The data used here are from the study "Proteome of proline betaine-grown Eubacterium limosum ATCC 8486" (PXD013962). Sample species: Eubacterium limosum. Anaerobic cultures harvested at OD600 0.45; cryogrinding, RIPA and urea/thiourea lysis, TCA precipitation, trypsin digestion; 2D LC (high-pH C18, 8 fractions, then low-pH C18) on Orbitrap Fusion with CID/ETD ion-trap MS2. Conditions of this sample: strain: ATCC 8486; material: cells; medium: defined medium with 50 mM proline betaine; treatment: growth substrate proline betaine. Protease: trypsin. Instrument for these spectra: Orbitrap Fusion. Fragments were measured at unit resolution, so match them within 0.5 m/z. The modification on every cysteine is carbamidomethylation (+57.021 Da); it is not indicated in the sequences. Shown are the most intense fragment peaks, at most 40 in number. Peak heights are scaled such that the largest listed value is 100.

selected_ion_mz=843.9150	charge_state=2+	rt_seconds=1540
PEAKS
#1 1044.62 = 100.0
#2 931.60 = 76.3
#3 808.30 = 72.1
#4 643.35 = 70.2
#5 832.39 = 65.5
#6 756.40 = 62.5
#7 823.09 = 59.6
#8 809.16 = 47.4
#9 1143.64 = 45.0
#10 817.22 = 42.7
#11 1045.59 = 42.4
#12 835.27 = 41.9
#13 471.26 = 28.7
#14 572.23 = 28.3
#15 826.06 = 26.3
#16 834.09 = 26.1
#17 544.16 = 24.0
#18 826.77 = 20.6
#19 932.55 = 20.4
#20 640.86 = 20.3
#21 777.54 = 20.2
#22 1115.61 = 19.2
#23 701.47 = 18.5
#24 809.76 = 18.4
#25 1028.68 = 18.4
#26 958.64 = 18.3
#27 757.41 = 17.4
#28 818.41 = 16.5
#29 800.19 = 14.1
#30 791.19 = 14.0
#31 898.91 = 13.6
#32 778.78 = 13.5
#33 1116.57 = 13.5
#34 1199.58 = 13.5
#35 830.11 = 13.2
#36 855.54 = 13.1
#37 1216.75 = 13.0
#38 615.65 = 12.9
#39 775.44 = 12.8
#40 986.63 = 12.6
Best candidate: DQYHVIVMETPAQR
Estimated confidence: 99%
Alternative assignments: none in contention
Backbone bonds with an ion: 8 of 13
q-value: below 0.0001
Annotated peaks: {"1044.62": "y9", "931.60": "y8", "643.35": "b5", "832.39": "y7", "756.40": "b6", "1143.64": "y10", "1045.59": "y9 isotope", "835.27": "parent-H2O++", "471.26": "y4", "572.23": "y5 or y10++", "544.16": "b4", "932.55": "y8 isotope", "640.86": "y11++", "777.54": "y13-H2O++", "1115.61": "b9", "701.47": "y6", "757.41": "b6 isotope", "1116.57": "b9 isotope", "1199.58": "b10-NH3", "855.54": "b7", "986.63": "b8"}